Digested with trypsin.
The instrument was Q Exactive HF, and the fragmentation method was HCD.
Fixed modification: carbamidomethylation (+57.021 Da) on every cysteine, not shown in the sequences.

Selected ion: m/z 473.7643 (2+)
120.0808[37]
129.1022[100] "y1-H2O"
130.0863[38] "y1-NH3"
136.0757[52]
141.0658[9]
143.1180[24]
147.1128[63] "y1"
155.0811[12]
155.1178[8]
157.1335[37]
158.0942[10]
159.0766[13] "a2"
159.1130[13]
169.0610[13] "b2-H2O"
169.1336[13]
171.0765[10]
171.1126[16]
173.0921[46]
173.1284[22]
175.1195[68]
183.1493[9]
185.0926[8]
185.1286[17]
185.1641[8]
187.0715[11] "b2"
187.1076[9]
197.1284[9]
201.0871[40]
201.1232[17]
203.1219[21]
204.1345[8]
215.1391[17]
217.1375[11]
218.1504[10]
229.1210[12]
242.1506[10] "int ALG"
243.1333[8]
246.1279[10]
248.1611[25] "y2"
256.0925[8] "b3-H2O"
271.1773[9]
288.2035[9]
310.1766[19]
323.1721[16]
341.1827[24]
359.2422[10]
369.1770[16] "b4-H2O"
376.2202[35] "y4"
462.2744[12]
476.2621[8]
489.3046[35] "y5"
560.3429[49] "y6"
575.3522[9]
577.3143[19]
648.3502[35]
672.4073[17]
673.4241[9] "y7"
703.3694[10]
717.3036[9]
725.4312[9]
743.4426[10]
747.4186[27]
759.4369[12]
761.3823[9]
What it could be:
  EGSLALGATK (prob. 99%)
Theoretical neutral mass: 945.5131 Da
Error: +1.0 ppm
Explained intensity: 33%
Bonds covered: 7 of 9